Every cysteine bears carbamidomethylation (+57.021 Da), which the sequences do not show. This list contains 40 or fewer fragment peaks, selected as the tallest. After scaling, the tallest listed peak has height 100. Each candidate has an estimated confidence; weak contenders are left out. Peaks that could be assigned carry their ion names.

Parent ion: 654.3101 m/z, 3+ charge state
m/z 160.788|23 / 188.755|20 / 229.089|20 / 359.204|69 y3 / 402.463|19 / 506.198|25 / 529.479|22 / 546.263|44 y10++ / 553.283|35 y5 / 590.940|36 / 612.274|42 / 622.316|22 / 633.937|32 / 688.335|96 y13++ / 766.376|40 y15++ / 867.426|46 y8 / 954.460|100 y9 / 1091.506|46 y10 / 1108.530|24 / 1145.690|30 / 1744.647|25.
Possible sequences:
1. GSGNNGVGNIHSGAWGHPSR: 0.90
Calculated monoisotopic mass: 1959.9048 Da; Explained intensity: 58%; Backbone bonds with an ion: 7 of 19; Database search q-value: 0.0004; From protein: Trinucleotide repeat-containing gene 6C protein (TNRC6C, Q9HCJ0); Protein's organism: Homo sapiens; Neutral mass: 1959.908 Da

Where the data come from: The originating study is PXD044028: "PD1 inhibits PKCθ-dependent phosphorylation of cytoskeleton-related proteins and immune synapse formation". The sample was taken from Homo sapiens. The sample: material: primary CD4 T cells; extract: anti-PKCθ immunoprecipitation. Digestion enzyme: trypsin.